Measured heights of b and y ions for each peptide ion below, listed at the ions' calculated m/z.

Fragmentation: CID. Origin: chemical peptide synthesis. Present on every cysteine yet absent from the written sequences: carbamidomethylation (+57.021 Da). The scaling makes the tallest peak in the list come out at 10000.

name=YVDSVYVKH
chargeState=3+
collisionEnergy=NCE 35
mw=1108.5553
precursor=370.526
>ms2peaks
x 156.0768; ab 489; ion y1
x 192.1237; ab 17; ion y3++
x 263.1390; ab 1063; ion b2
x 273.6554; ab 353; ion y4++
x 284.1717; ab 186; ion y2
x 323.1896; ab 182; ion y5++
x 378.1660; ab 60; ion b3
x 383.2401; ab 200; ion y3
x 424.2191; ab 10000; ion y7++
x 465.1980; ab 189; ion b4
x 473.7533; ab 1576; ion y8++
x 477.7502; ab 42; ion b8++
x 546.3035; ab 634; ion y4
x 564.2664; ab 154; ion b5
x 645.3719; ab 61; ion y5
x 727.3297; ab 13; ion b6
x 732.4039; ab 21; ion y6
x 826.3981; ab 9; ion b7
x 847.4308; ab 2; ion y7

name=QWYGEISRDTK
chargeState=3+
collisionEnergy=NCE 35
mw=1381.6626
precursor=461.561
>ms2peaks
x 147.1128; ab 133; ion y1
x 248.1605; ab 10000; ion y2
x 260.1479; ab 38; ion y4++
x 303.6639; ab 536; ion y5++
x 315.1452; ab 181; ion b2
x 360.2060; ab 3223; ion y6++
x 363.1874; ab 46; ion y3
x 424.7273; ab 693; ion y7++
x 453.2380; ab 8086; ion y8++
x 478.2085; ab 36; ion b3
x 510.7485; ab 130; ion b8++
x 519.2885; ab 191; ion y4
x 534.7697; ab 7266; ion y9++
x 535.2300; ab 3638; ion b4
x 568.2620; ab 4243; ion b9++
x 606.3206; ab 108; ion y5
x 618.7858; ab 237; ion b10++
x 627.8093; ab 296; ion y10++
x 664.2725; ab 157; ion b5
x 719.4046; ab 58; ion y6
x 777.3566; ab 102; ion b6
x 848.4472; ab 10; ion y7
x 905.4687; ab 5; ion y8

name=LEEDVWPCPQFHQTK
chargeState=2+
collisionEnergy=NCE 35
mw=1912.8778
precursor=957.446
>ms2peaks
x 372.1765; ab 155; ion b3
x 376.2191; ab 80; ion y3
x 443.2325; ab 19; ion y7++
x 487.2035; ab 391; ion b4
x 513.2780; ab 323; ion y4
x 523.2478; ab 87; ion y8++
x 571.7742; ab 565; ion y9++
x 586.2719; ab 660; ion b5
x 660.3464; ab 294; ion y5
x 664.8138; ab 743; ion y10++
x 714.3481; ab 459; ion y11++
x 769.8403; ab 58; ion b12++
x 772.3512; ab 2281; ion b6
x 788.4050; ab 59; ion y6
x 833.8696; ab 60; ion b13++
x 836.3828; ab 838; ion y13++
x 869.4039; ab 206; ion b7
x 884.3934; ab 205; ion b14++
x 885.4577; ab 1466; ion y7
x 900.9041; ab 112; ion y14++
x 1029.4346; ab 300; ion b8
x 1045.4884; ab 454; ion y8
x 1126.4874; ab 113; ion b9
x 1142.5411; ab 10000; ion y9
x 1254.5459; ab 105; ion b10
x 1328.6205; ab 2771; ion y10
x 1401.6144; ab 157; ion b11
x 1427.6888; ab 213; ion y11
x 1538.6732; ab 185; ion b12
x 1542.7158; ab 42; ion y12
x 1666.7318; ab 132; ion b13
x 1671.7584; ab 21; ion y13
x 1767.7795; ab 48; ion b14

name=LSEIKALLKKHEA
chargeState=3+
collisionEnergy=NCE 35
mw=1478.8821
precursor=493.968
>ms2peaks
x 178.5819; ab 5; ion y3++
x 201.1234; ab 1750; ion b2
x 219.0975; ab 207; ion y2
x 242.6293; ab 188; ion y4++
x 286.1761; ab 37; ion b5++
x 306.6768; ab 224; ion y5++
x 330.1660; ab 349; ion b3
x 356.1565; ab 1492; ion y3
x 363.2189; ab 325; ion y6++
x 378.2367; ab 55; ion b7++
x 419.7609; ab 864; ion y7++
x 443.2500; ab 395; ion b4
x 455.2794; ab 1200; ion y8++
x 484.2514; ab 1862; ion y4
x 519.3269; ab 1249; ion y9++
x 562.8737; ab 1409; ion b10++
x 571.3450; ab 253; ion b5
x 575.8690; ab 3396; ion y10++
x 612.3464; ab 896; ion y5
x 631.4032; ab 2607; ion b11++
x 640.3903; ab 8867; ion y11++
x 642.3821; ab 417; ion b6
x 683.9062; ab 10000; ion y12++
x 695.9245; ab 471; ion b12++
x 725.4304; ab 477; ion y6
x 755.4662; ab 550; ion b7
x 838.5145; ab 240; ion y7
x 868.5502; ab 271; ion b8
x 909.5516; ab 350; ion y8
x 996.6452; ab 110; ion b9
x 1037.6466; ab 48; ion y9
x 1124.7401; ab 39; ion b10

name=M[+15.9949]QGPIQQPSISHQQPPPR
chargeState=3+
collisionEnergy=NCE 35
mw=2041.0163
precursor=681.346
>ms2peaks
x 272.1717; ab 93; ion y2
x 276.1013; ab 2238; ion b2
x 333.1227; ab 1561; ion b3
x 369.2245; ab 569; ion y3
x 430.1755; ab 427; ion b4
x 430.2303; ab 427; ion y7++
x 466.2773; ab 4407; ion y4
x 473.7463; ab 892; ion y8++
x 530.2883; ab 497; ion y9++
x 543.2595; ab 637; ion b5
x 594.3358; ab 1207; ion y5
x 622.3307; ab 10000; ion y11++
x 660.8219; ab 7227; ion b12++
x 686.3600; ab 349; ion y12++
x 722.3944; ab 789; ion y6
x 750.3893; ab 2285; ion y13++
x 799.3767; ab 1099; ion b7
x 806.9313; ab 444; ion y14++
x 859.4533; ab 493; ion y7
x 885.9332; ab 4248; ion b16++
x 896.4294; ab 140; ion b8
x 946.4854; ab 699; ion y8
x 983.4615; ab 101; ion b9
x 1059.5695; ab 165; ion y9
x 1096.5455; ab 142; ion b10
x 1146.6014; ab 265; ion y10
x 1183.5776; ab 76; ion b11
x 1243.6542; ab 625; ion y11
x 1320.6365; ab 57; ion b12
x 1371.7128; ab 66; ion y12
x 1448.6951; ab 11; ion b13

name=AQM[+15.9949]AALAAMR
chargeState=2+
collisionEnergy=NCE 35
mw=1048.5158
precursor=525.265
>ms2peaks
x 175.1190; ab 356; ion y1
x 200.1030; ab 2502; ion b2
x 281.1625; ab 25; ion y5++
x 306.1594; ab 1498; ion y2
x 347.1384; ab 1638; ion b3
x 352.1996; ab 6; ion y7++
x 377.1966; ab 3157; ion y3
x 418.1755; ab 1432; ion b4
x 425.7173; ab 2462; ion y8++
x 448.2337; ab 4241; ion y4
x 489.2126; ab 2725; ion b5
x 489.7466; ab 2725; ion y9++
x 561.3177; ab 3965; ion y5
x 602.2966; ab 2446; ion b6
x 632.3549; ab 3542; ion y6
x 673.3338; ab 2118; ion b7
x 703.3920; ab 5742; ion y7
x 744.3709; ab 1215; ion b8
x 850.4274; ab 10000; ion y8
x 875.4114; ab 702; ion b9
x 978.4860; ab 2; ion y9

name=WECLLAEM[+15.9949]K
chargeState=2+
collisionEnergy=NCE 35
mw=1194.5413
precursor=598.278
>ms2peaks
x 294.1482; ab 1074; ion y2
x 316.1292; ab 2625; ion b2
x 360.7017; ab 21; ion y6++
x 423.1908; ab 1183; ion y3
x 440.7170; ab 349; ion y7++
x 476.1598; ab 1832; ion b3
x 494.2279; ab 4771; ion y4
x 505.2383; ab 102; ion y8++
x 607.3120; ab 2427; ion y5
x 702.3279; ab 2539; ion b5
x 720.3961; ab 2231; ion y6
x 773.3651; ab 1237; ion b6
x 880.4267; ab 10000; ion y7
x 902.4077; ab 847; ion b7
x 1009.4693; ab 807; ion y8
x 1049.4431; ab 507; ion b8

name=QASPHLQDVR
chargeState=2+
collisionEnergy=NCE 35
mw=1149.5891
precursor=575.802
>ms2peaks
x 175.1190; ab 341; ion y1
x 200.1030; ab 312; ion b2
x 261.1270; ab 56; ion b5++
x 274.1874; ab 10000; ion y2
x 287.1350; ab 156; ion b3
x 384.1878; ab 370; ion b4
x 384.2116; ab 370; ion y6++
x 389.2143; ab 256; ion y3
x 432.7379; ab 653; ion y7++
x 476.2540; ab 806; ion y8++
x 511.7725; ab 388; ion y9++
x 517.2729; ab 572; ion y4
x 521.2466; ab 275; ion b5
x 630.3569; ab 414; ion y5
x 634.3307; ab 190; ion b6
x 762.3893; ab 232; ion b7
x 767.4158; ab 232; ion y6
x 864.4686; ab 1757; ion y7
x 877.4163; ab 6084; ion b8
x 951.5007; ab 600; ion y8
x 976.4847; ab 395; ion b9
x 1022.5378; ab 199; ion y9

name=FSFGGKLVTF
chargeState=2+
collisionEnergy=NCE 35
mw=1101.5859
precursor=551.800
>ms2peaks
x 166.0863; ab 1984; ion y1
x 235.1077; ab 3430; ion b2
x 267.1339; ab 7280; ion y2
x 361.2158; ab 11; ion y7++
x 366.2024; ab 287; ion y3
x 369.2027; ab 19; ion b7++
x 382.1761; ab 279; ion b3
x 418.7369; ab 106; ion b8++
x 434.7500; ab 6035; ion y8++
x 439.1976; ab 917; ion b4
x 469.2607; ab 2664; ion b9++
x 478.2660; ab 523; ion y9++
x 479.2864; ab 457; ion y4
x 496.2191; ab 300; ion b5
x 607.3813; ab 439; ion y5
x 624.3140; ab 761; ion b6
x 664.4028; ab 2465; ion y6
x 721.4243; ab 6279; ion y7
x 737.3981; ab 828; ion b7
x 836.4665; ab 10000; ion b8
x 868.4927; ab 8765; ion y8
x 937.5142; ab 5742; ion b9
x 955.5247; ab 991; ion y9

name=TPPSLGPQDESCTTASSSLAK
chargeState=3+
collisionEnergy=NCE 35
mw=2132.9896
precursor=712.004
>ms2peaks
x 209.6366; ab 136; ion y4++
x 218.1499; ab 296; ion y2
x 296.1605; ab 277; ion b3
x 331.2340; ab 734; ion y3
x 332.1872; ab 1036; ion y7++
x 382.7111; ab 217; ion y8++
x 383.1925; ab 1519; ion b4
x 418.2660; ab 867; ion y4
x 433.2349; ab 692; ion y9++
x 496.2766; ab 5015; ion b5
x 505.2980; ab 1003; ion y5
x 513.2502; ab 944; ion y10++
x 553.2980; ab 1797; ion b6
x 556.7662; ab 2715; ion y11++
x 592.3301; ab 10000; ion y6
x 621.2875; ab 2083; ion y12++
x 650.3508; ab 1392; ion b7
x 663.3672; ab 8501; ion y7
x 678.8010; ab 1763; ion y13++
x 742.8303; ab 815; ion y14++
x 764.4149; ab 5156; ion y8
x 778.4094; ab 4705; ion b8
x 791.3567; ab 2009; ion y15++
x 819.8674; ab 2827; ion y16++
x 865.4625; ab 4641; ion y9
x 893.4363; ab 2189; ion b9
x 919.9255; ab 1036; ion y18++
x 968.4518; ab 4104; ion y19++
x 1022.4789; ab 3188; ion b10
x 1025.4932; ab 1276; ion y10
x 1109.5110; ab 1781; ion b11
x 1112.5253; ab 622; ion y11
x 1241.5677; ab 78; ion y12
x 1269.5416; ab 1661; ion b12
x 1370.5892; ab 317; ion b13
x 1471.6370; ab 241; ion b14

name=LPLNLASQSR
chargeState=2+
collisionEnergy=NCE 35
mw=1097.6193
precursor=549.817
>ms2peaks
x 175.1190; ab 170; ion y1
x 211.1441; ab 847; ion b2
x 262.1510; ab 450; ion y2
x 324.2282; ab 433; ion b3
x 331.1850; ab 15; ion y6++
x 388.2065; ab 31; ion y7++
x 390.2096; ab 500; ion y3
x 438.2711; ab 1643; ion b4
x 444.7485; ab 464; ion y8++
x 477.2416; ab 2878; ion y4
x 493.2749; ab 10000; ion y9++
x 548.2787; ab 13; ion y5
x 622.3923; ab 582; ion b6
x 661.3628; ab 2103; ion y6
x 709.4243; ab 69; ion b7
x 775.4057; ab 3662; ion y7
x 837.4828; ab 153; ion b8
x 888.4897; ab 2484; ion y8
x 924.5149; ab 49; ion b9
x 985.5425; ab 501; ion y9

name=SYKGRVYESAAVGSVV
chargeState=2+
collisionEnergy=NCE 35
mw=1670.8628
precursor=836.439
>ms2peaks
x 251.1026; ab 61; ion b2
x 304.1867; ab 31; ion y3
x 361.2082; ab 321; ion y4
x 379.1976; ab 94; ion b3
x 436.2191; ab 65; ion b4
x 460.2766; ab 916; ion y5
x 492.2509; ab 106; ion b8++
x 531.3137; ab 786; ion y6
x 535.7669; ab 101; ion b9++
x 571.2855; ab 501; ion b10++
x 592.3202; ab 615; ion b5
x 602.3508; ab 311; ion y7
x 606.8040; ab 2952; ion b11++
x 618.8328; ab 119; ion y12++
x 647.3435; ab 895; ion y13++
x 656.3383; ab 10000; ion b12++
x 684.8489; ab 3120; ion b13++
x 689.3828; ab 430; ion y8
x 691.3886; ab 761; ion b6
x 711.3910; ab 1202; ion y14++
x 728.3650; ab 6211; ion b14++
x 777.8992; ab 9497; ion b15++
x 818.4254; ab 1042; ion y9
x 854.4519; ab 1273; ion b7
x 981.4888; ab 148; ion y10
x 983.4945; ab 2742; ion b8
x 1070.5265; ab 754; ion b9
x 1080.5571; ab 55; ion y11
x 1141.5636; ab 2284; ion b10
x 1212.6007; ab 4170; ion b11
x 1236.6583; ab 110; ion y12
x 1293.6797; ab 896; ion y13
x 1311.6692; ab 3552; ion b12
x 1368.6907; ab 449; ion b13
x 1421.7747; ab 56; ion y14
x 1455.7227; ab 271; ion b14
x 1554.7911; ab 11; ion b15